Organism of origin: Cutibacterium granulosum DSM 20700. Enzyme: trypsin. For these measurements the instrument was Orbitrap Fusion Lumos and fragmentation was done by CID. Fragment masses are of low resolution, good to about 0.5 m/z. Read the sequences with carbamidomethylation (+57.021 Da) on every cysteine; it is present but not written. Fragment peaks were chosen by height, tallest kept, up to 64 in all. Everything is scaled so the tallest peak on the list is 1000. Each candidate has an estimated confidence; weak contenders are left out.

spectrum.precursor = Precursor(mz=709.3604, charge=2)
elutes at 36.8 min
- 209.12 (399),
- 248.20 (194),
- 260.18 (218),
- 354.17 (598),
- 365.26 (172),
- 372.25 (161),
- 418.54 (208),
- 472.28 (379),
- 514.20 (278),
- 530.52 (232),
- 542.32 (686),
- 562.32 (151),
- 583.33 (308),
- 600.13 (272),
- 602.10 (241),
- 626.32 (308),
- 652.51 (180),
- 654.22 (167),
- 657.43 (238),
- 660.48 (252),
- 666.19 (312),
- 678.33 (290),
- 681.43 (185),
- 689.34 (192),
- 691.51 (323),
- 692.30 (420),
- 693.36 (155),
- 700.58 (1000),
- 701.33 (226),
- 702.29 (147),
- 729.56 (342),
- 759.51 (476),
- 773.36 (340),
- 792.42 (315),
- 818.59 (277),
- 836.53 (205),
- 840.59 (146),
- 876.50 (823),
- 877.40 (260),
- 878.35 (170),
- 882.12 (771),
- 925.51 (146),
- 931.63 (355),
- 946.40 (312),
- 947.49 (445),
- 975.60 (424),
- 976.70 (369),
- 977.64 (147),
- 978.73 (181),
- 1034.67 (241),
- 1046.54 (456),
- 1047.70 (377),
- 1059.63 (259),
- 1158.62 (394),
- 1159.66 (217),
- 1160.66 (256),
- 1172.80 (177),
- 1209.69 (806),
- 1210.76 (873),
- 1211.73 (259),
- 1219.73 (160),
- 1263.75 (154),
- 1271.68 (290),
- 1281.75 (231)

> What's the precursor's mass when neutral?
1416.706 Da. Working: subtract the proton mass 1.00728 from the m/z, then multiply by 2.

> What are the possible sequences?
1. HAYAVFEQPDLK: 0.99

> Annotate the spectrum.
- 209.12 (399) b2,
- 248.20 (194) unassigned,
- 260.18 (218) y2,
- 354.17 (598) b3-H2O,
- 365.26 (172) y6^2+,
- 372.25 (161) b3,
- 418.54 (208) unassigned,
- 472.28 (379) y4,
- 514.20 (278) unassigned,
- 530.52 (232) unassigned,
- 542.32 (686) b5,
- 562.32 (151) unassigned,
- 583.33 (308) unassigned,
- 600.13 (272) unassigned,
- 602.10 (241) unassigned,
- 626.32 (308) unassigned,
- 652.51 (180) unassigned,
- 654.22 (167) unassigned,
- 657.43 (238) unassigned,
- 660.48 (252) unassigned,
- 666.19 (312) unassigned,
- 678.33 (290) unassigned,
- 681.43 (185) unassigned,
- 689.34 (192) b6,
- 691.51 (323) unassigned,
- 692.30 (420) unassigned,
- 693.36 (155) unassigned,
- 700.58 (1000) parent-H2O^2+,
- 701.33 (226) unassigned,
- 702.29 (147) unassigned,
- 729.56 (342) y6,
- 759.51 (476) unassigned,
- 773.36 (340) unassigned,
- 792.42 (315) unassigned,
- 818.59 (277) unassigned,
- 836.53 (205) unassigned,
- 840.59 (146) unassigned,
- 876.50 (823) y7,
- 877.40 (260) y7 isotope,
- 878.35 (170) unassigned,
- 882.12 (771) unassigned,
- 925.51 (146) unassigned,
- 931.63 (355) unassigned,
- 946.40 (312) b8,
- 947.49 (445) unassigned,
- 975.60 (424) y8,
- 976.70 (369) unassigned,
- 977.64 (147) unassigned,
- 978.73 (181) unassigned,
- 1034.67 (241) unassigned,
- 1046.54 (456) y9,
- 1047.70 (377) y9 isotope,
- 1059.63 (259) unassigned,
- 1158.62 (394) b10,
- 1159.66 (217) b10 isotope,
- 1160.66 (256) unassigned,
- 1172.80 (177) unassigned,
- 1209.69 (806) y10,
- 1210.76 (873) unassigned,
- 1211.73 (259) unassigned,
- 1219.73 (160) unassigned,
- 1263.75 (154) unassigned,
- 1271.68 (290) b11,
- 1281.75 (231) unassigned

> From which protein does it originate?
Aminopeptidase N (L860_00670, A0A9X5R3L7), residues 134 to 145 (other genes whose proteins hold it: 1).

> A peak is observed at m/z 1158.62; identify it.
The peak at m/z 1158.62 comes from b10, that is, the first 10 residues (HAYAVFEQPD), charge 1+.